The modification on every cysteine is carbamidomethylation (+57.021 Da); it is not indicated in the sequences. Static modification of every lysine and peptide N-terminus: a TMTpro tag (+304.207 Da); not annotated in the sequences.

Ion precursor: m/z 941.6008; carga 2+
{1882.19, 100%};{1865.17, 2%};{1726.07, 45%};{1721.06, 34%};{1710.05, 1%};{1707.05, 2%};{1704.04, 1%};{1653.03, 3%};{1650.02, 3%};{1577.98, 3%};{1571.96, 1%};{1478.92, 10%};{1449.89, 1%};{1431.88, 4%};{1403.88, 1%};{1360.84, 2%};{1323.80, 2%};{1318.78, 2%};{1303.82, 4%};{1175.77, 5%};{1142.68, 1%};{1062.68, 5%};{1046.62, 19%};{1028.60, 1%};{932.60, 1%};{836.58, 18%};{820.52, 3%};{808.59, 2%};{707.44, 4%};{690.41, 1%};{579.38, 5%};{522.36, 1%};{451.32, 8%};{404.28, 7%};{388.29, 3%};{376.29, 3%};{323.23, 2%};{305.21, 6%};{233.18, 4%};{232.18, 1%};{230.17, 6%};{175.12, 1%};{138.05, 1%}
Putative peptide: VKPEIQGAK
Conf.: 99%
Modifications: only the fixed ones
Calculated monoisotopic mass: 1881.1869 Da
Error: +0.1 ppm
Cleavages seen: 7 of 8
Protein: Proteasome activator complex subunit 1 (PSME1, A0A9F3QSS2)
Position in protein: 107-115
Precursor neutral mass: 1881.187 Da
Order taken from the database: P3-E4
Fragment annotation:
  451.32 y1
  522.36 y2
  579.38 y3
  707.44 y4
  820.52 y5
  1046.62 y7
  1478.92 y8
  404.28 b1
  836.58 b2
  1062.68 b4
  1175.77 b5
  1303.82 b6
  1360.84 b7
  1431.88 b8
  690.41 y4-17
  1028.60 y7-18
  376.29 a1
  808.59 a2
  1403.88 a8
  932.60 prec-18^2
  1882.19 prec
  305.21 cleaved tag

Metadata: Sample source (organism): Python bivittatus. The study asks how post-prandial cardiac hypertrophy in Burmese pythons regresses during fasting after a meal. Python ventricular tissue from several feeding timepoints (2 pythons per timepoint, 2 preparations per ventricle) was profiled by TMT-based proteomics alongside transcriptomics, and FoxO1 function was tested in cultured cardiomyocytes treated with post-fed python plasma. Recorded for this sample: material: heart ventricle tissue; mixed: pooled feeding timepoints (TMT multiplex). Cleaved with trypsin. The mass spectrometer used for acquisition was Q Exactive HF-X. Processing: isotope clusters collapsed and converted to charge 1; other peaks left as measured.